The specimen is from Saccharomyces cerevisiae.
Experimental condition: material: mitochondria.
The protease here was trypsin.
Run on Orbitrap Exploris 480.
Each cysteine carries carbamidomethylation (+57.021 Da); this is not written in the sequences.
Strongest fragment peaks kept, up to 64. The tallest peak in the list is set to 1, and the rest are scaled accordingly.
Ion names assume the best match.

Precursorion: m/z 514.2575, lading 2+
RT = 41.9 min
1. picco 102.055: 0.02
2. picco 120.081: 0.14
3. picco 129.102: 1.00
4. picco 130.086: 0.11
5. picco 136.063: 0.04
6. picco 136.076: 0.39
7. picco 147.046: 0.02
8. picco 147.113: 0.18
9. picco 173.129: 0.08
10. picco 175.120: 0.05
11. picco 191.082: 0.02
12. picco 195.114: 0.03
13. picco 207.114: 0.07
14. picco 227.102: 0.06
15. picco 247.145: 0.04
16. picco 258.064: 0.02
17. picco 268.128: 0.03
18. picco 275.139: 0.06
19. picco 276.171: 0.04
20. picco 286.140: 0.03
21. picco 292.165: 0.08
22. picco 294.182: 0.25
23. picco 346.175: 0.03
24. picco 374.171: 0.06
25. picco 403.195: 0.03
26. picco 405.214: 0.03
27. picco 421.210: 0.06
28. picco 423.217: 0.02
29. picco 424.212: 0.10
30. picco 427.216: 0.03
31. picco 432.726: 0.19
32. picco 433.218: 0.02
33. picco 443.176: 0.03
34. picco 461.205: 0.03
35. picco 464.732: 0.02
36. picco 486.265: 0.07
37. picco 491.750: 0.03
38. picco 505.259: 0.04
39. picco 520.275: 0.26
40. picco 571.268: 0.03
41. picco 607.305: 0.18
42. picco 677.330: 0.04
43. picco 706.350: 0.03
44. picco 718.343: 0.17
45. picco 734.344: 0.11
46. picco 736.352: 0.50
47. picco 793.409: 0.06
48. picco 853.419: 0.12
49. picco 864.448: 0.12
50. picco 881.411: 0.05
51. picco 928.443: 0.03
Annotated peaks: [(147.11, "y1 +K"), (294.18, "y2 +F"), (423.22, "y3 +E"), (520.28, "y4 +P"), (607.31, "y5 +S"), (736.35, "y6 +E"), (864.45, "y7 +K"), (432.73, "y7 2+"), (292.17, "b2 +YK"), (421.21, "b3 +E"), (734.34, "b6 +SPE"), (881.41, "b7 +F"), (129.10, "y1-H2O"), (130.09, "y1-NH3"), (276.17, "y2-H2O"), (405.21, "y3-H2O"), (718.34, "y6-H2O"), (424.21, "y7-NH3 2+"), (275.14, "b2-NH3"), (403.20, "b3-H2O"), (505.26, "p-H2O 2+"), (227.10, "internal PE"), (374.17, "internal PEF"), (443.18, "internal ESPE"), (461.21, "internal SPEF"), (102.06, "imm. E"), (120.08, "imm. F"), (136.08, "imm. Y")]
Likeliest peptide: YKESPEFK
Confidence: confident, 99%
Runners-up: none found
Calculated mass: 1026.5022 Da
Bonds covered: 7 of 7
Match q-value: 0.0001
Source protein: Heme A synthase COX15 (COX15, P40086)
Protein positions: 141-148
Protein's organism: Saccharomyces cerevisiae
Neutral mass: 1026.500 Da
Residues whose order the peaks leave open: none